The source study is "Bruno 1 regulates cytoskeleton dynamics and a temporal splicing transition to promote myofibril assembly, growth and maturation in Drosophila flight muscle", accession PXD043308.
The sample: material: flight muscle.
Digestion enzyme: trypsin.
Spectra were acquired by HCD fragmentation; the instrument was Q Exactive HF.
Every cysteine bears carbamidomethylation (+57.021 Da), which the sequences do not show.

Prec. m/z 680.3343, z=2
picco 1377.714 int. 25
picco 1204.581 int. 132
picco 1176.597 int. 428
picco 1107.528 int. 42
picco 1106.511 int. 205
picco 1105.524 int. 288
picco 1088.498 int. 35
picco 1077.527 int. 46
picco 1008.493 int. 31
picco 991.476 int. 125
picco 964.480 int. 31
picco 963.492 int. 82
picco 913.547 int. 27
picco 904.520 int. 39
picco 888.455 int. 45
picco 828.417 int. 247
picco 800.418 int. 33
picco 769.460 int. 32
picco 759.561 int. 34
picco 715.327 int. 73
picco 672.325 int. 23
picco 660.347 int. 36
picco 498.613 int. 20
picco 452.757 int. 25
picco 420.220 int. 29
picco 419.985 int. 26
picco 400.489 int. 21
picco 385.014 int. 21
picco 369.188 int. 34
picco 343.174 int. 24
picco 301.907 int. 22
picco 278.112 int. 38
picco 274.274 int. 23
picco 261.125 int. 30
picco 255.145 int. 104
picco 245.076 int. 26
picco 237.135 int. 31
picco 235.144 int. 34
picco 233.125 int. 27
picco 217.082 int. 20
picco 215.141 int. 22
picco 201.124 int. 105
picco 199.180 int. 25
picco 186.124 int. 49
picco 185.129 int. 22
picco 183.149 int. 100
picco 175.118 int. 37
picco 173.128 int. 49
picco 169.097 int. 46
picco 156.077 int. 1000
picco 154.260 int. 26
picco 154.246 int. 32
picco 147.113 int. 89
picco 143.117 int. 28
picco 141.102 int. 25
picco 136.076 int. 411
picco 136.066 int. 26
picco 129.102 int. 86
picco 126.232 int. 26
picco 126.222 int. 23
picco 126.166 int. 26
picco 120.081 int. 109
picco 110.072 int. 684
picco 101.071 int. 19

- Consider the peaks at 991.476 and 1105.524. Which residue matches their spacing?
  The observed gap, 114.048, agrees with the residue mass of asparagine (N), 114.043.

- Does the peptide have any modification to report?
  None to report.

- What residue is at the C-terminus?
  That is histidine (H).

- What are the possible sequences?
  RGEWWLYNVH (secure)

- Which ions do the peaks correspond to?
  110.07,Imm-H
136.08,Imm-Y
156.08,y(1)
237.14,y(2)-H2O
255.15,y(2)
278.11,internal YN
343.17,b(3)
369.19,y(3)
715.33,b(5)
800.42,a(6)
828.42,b(6)
991.48,b(7)
1077.53,a(8)
1088.50,b(8)-NH3
1105.52,b(8)
1176.60,a(9)
1204.58,b(9)

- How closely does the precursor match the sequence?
  Computed m/z 680.3333, giving +1.5 ppm error.

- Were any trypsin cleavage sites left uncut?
  1, namely after R1.

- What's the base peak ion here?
  m/z 156.077 is due to y(1), that is, the last residue (H), charge 1+.

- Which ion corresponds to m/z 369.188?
  At m/z 369.188 the ion is y(3), which denotes the last 3 residues (NVH), charge 1+.